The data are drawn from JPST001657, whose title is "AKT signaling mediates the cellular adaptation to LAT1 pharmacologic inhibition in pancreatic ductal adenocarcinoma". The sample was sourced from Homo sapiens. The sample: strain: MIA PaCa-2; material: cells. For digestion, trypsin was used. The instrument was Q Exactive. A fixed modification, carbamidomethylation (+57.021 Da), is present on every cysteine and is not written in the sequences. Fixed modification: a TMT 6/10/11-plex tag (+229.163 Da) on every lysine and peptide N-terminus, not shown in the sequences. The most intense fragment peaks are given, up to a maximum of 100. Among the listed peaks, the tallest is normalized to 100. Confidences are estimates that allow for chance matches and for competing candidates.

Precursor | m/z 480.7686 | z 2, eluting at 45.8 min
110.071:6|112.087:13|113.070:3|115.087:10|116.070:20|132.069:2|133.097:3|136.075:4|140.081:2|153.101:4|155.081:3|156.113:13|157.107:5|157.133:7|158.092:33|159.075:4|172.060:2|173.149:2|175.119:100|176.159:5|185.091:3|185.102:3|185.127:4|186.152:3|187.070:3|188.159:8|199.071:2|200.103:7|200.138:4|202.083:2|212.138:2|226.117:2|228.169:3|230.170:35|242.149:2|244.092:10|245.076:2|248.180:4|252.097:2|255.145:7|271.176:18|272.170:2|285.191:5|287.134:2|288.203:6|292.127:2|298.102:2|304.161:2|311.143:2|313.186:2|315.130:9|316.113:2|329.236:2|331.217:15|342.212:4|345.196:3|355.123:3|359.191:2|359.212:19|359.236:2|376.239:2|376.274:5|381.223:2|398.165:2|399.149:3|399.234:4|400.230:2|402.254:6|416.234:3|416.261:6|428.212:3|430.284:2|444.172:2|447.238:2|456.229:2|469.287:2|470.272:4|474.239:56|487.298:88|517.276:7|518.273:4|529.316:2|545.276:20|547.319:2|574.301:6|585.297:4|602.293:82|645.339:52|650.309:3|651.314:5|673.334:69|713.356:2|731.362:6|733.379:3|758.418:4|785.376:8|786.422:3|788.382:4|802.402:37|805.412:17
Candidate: EN(deam)AGALR
Confidence in the match: 0.99
Modifications: deamidation on N2
Calculated monoisotopic mass: 959.5239 Da
Precursor error: -1.3 ppm
Backbone bonds with an ion: 6 of 6
Source protein: RNA-binding protein 14 (RBM14, Q96PK6)
Residues: 44-50
Species: Homo sapiens
Measured neutral mass: 959.523 Da
Residues whose order the peaks leave open: none
Annotated peaks:
175.119	y1 +R
288.203	y2 +L
359.236	y3 +A
416.261	y4 +G
487.298	y5 +A
359.212	b1 +E
474.239	b2 +N(deam)
545.276	b3 +A
602.293	b4 +G
673.334	b5 +A
786.422	b6 +L
157.107	y1-18
158.092	y1-17
271.176	y2-17
342.212	y3-17
399.234	y4-17
470.272	y5-17
585.297	y6-17
456.229	b2-18
331.217	a1
517.276	a3
574.301	a4
645.339	a5
758.418	a6
157.133	int AL-28
159.075	int N(deam)A-28
185.127	int AL
187.070	int N(deam)A
200.103	int AGA
242.149	int GAL
244.092	int N(deam)AG
313.186	int AGAL
315.130	int N(deam)AGA
112.087	Imm-R-17
230.170	whole tag